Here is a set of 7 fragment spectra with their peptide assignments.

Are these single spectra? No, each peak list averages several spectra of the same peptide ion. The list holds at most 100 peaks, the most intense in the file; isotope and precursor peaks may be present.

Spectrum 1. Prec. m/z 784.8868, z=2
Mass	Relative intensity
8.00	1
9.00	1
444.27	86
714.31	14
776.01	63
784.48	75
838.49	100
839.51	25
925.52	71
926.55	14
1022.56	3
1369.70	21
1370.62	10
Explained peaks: 444.27 (y4); 838.49 (y8); 925.52 (y9); 1369.70 (y13); 1022.56 (y10-H2O); 714.31 (b7-NH3); 776.01 (parent-H2O(2+)); 839.51 (y8 M+1); 926.55 (y9 M+1); 1370.62 (y13 M+1)
Peptide call: QASNQDSPPSIPTAR, fairly high, 90%
Molecular formula: C64H105N21O25; Calculated mass: 1567.7590 Da; Share of listed intensity explained: 84%; Bonds covered: 4 of 14; Protein: Outer membrane lipoprotein RcsF (rcsF, P69411)

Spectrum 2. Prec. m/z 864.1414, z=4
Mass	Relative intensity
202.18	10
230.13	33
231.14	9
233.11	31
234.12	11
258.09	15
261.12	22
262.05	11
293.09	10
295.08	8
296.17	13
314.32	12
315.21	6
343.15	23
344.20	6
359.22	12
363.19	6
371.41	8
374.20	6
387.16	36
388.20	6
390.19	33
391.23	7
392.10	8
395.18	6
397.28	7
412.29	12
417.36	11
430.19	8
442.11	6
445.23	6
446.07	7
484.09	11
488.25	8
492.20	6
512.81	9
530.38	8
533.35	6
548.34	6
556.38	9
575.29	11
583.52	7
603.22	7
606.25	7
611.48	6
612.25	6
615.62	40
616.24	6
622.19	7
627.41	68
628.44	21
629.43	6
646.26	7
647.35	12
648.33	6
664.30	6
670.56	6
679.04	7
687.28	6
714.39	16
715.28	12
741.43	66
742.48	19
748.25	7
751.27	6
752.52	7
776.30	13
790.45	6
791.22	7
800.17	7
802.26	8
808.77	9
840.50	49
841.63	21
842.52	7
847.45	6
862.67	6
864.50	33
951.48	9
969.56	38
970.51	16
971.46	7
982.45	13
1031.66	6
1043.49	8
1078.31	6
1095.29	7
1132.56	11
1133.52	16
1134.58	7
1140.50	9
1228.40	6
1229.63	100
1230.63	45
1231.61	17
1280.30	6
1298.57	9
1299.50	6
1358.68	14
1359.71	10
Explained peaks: 417.36 (y3); 530.38 (y4); 627.41 (y5); 314.32 (y5(2+)); 741.43 (y6); 840.50 (y7); 969.56 (y8); 1132.56 (y9); 1229.63 (y10); 615.62 (y10(2+)); 1358.68 (y11); 230.13 (b2); 343.15 (b3); 430.19 (b4); 664.30 (b6); 982.45 (b9); 951.48 (y8-H2O); 575.29 (b5-H2O); 646.26 (b6-H2O); 647.35 (b6-NH3); 1298.57 (b22-H2O(2+)); 202.18 (a2); 628.44 (y5 M+1); 648.33 (b6-NH3 M+1); 742.48 (y6 M+1); 841.63 (y7 M+1); 970.51 (y8 M+1); 1230.63 (y10 M+1); 1359.71 (y11 M+1)
Peptide call: NDLSYAGNFLNM[Oxidation]M[Oxidation]FSTPC[Carbamidomethyl]EPYEVNPILER, high, 99%
Molecular formula: C151H225N37O50S3; Calculated mass: 3452.5363 Da; Share of listed intensity explained: 51%; Bonds covered: 14 of 28; Protein: Citrate synthase (gltA, P0ABH7)

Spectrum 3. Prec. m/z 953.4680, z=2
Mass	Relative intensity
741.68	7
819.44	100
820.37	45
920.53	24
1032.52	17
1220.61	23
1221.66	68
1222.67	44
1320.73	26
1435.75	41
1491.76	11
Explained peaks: 920.53 (y8); 1221.66 (y11); 1320.73 (y12); 1435.75 (y13); 1222.67 (y11 M+1)
Peptide call: N[Deamidated]ELLDVSDVSETIN[Deamidated]SIR, fairly high, 90%
Molecular formula: C79H132N20O34; Calculated mass: 1904.9215 Da; Share of listed intensity explained: 50%; Bonds covered: 4 of 16; Protein: Protein translocase subunit SecA (secA, P10408)

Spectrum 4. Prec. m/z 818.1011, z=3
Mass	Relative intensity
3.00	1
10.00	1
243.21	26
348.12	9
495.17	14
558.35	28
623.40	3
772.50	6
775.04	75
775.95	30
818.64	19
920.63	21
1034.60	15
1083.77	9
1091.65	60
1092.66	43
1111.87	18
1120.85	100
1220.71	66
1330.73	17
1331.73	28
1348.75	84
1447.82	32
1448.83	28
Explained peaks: 558.35 (y5); 1034.60 (y9); 1091.65 (y10); 1220.71 (y11); 1348.75 (y12); 1447.82 (y13); 775.04 (y14(2+)); 1120.85 (y20(2+)); 1330.73 (y12-H2O); 1331.73 (y12-NH3); 1111.87 (y20-H2O(2+)); 495.17 (b5-NH3); 623.40 (b6-NH3); 1092.66 (y10 M+1); 1448.83 (y13 M+1)
Peptide call: LVGQNQTYTVQEGDKNL[Label:13C(6)]QAIAR, fairly high, 90%
Molecular formula: C98[13C]6H172N32O36; Calculated mass: 2451.2813 Da; Share of listed intensity explained: 84%; Bonds covered: 8 of 21; Protein: Probable L,D-transpeptidase YnhG (ynhG, P76193)

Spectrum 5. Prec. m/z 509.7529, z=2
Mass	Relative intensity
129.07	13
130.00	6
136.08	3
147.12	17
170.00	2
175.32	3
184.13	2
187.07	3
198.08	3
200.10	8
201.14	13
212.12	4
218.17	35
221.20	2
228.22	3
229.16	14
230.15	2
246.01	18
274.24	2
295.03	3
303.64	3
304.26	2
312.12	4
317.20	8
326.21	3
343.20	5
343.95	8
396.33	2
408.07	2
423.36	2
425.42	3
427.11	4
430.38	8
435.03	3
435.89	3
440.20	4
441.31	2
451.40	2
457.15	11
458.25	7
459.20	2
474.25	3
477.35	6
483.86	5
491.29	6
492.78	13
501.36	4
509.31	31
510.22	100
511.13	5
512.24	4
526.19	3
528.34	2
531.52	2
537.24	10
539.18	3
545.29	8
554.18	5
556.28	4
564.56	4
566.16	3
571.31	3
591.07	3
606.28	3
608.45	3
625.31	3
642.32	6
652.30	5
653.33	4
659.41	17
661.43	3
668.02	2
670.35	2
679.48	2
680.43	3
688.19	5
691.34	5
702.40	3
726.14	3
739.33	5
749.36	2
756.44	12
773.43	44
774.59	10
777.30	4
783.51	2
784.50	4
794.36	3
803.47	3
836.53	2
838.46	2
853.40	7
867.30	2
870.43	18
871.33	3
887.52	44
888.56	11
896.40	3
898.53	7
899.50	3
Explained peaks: 147.12 (y1); 218.17 (y2); 317.20 (y3); 430.38 (y4); 545.29 (y5); 659.41 (y6); 773.43 (y7); 887.52 (y8); 246.01 (b2); 474.25 (b4); 702.40 (b6); 129.07 (y1-H2O); 200.10 (y2-H2O); 201.14 (y2-NH3); 528.34 (y5-NH3); 642.32 (y6-NH3); 756.44 (y7-NH3); 870.43 (y8-NH3); 229.16 (b2-NH3); 343.20 (b3-NH3); 457.15 (b4-NH3); 774.59 (y7 M+1); 871.33 (y8-NH3 M+1); 888.56 (y8 M+1)
Peptide call: MNNNDLVAK, high, 99%
Molecular formula: C41H71N13O15S; Calculated mass: 1017.4913 Da; Share of listed intensity explained: 45%; Bonds covered: 8 of 8; Protein: Type I restriction enzyme EcoKI methylase subunit (hsdM, P08957)

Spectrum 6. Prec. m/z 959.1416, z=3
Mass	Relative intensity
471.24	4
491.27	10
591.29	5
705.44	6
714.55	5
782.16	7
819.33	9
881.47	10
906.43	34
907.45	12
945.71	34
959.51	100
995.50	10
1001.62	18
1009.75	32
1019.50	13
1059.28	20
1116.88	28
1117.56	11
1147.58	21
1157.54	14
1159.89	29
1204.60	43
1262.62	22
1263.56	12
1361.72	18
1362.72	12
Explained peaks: 491.27 (y4); 705.44 (y6); 819.33 (y7); 906.43 (y8); 1019.50 (y9); 1147.58 (y10); 1262.62 (y11); 1361.72 (y12); 945.71 (y17(2+)); 1009.75 (y18(2+)); 1059.28 (y19(2+)); 1116.88 (y20(2+)); 1159.89 (y21(2+)); 907.45 (y8 M+1); 1263.56 (y11 M+1); 1362.72 (y12 M+1)
Peptide call: IDQLSSDVQTLN[Deamidated]AKVDQLSNDVNAMR, high, 99%
Molecular formula: C118H199N35O46S; Calculated mass: 2874.4029 Da; Share of listed intensity explained: 58%; Bonds covered: 13 of 25; Protein: Major outer membrane lipoprotein Lpp (lpp, P69776)

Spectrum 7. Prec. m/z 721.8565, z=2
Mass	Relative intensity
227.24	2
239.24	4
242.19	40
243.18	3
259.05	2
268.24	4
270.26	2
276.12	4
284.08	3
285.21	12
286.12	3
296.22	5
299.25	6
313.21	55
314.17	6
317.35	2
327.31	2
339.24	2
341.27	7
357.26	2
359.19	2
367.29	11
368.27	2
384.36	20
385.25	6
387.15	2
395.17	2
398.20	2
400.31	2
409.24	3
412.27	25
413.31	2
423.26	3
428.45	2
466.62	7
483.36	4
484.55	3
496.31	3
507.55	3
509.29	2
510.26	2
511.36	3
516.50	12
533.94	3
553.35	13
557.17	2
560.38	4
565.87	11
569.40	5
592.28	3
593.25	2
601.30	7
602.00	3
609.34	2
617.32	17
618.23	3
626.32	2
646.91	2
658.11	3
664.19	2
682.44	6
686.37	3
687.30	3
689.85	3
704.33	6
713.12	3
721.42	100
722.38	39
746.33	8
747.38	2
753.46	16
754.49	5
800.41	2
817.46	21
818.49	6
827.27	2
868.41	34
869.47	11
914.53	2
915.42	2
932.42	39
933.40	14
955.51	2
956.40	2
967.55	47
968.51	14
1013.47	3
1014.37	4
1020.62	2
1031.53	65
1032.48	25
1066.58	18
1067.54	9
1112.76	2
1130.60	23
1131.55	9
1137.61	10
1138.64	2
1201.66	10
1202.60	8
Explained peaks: 276.12 (y2); 423.26 (y3); 560.38 (y4); 617.32 (y5); 746.33 (y6); 817.46 (y7); 409.24 (y7(2+)); 932.42 (y8); 1031.53 (y9); 516.50 (y9(2+)); 1130.60 (y10); 565.87 (y10(2+)); 1201.66 (y11); 601.30 (y11(2+)); 242.19 (b3); 313.21 (b4); 412.27 (b5); 511.36 (b6); 626.32 (b7); 1020.62 (b11); 800.41 (y7-NH3); 915.42 (y8-NH3); 1013.47 (y9-H2O); 285.21 (a4); 483.36 (a6); 413.31 (b5 M+1); 618.23 (y5 M+1); 747.38 (y6 M+1); 818.49 (y7 M+1); 933.40 (y8 M+1); 1032.48 (y9 M+1); 1131.55 (y10 M+1); 1202.60 (y11 M+1)
Peptide call: AGLAVVDAEGHM[Oxidation]TR, high, 99%
Molecular formula: C59H99N19O21S; Calculated mass: 1441.6984 Da; Share of listed intensity explained: 47%; Bonds covered: 10 of 13; Protein: Glutamine--fructose-6-phosphate aminotransferase [isomerizing] (glmS, P17169)

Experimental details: The material is from Escherichia coli. Fragmentation was done with HCD. Low-resolution MS/MS; allow 0.5 m/z on fragment masses.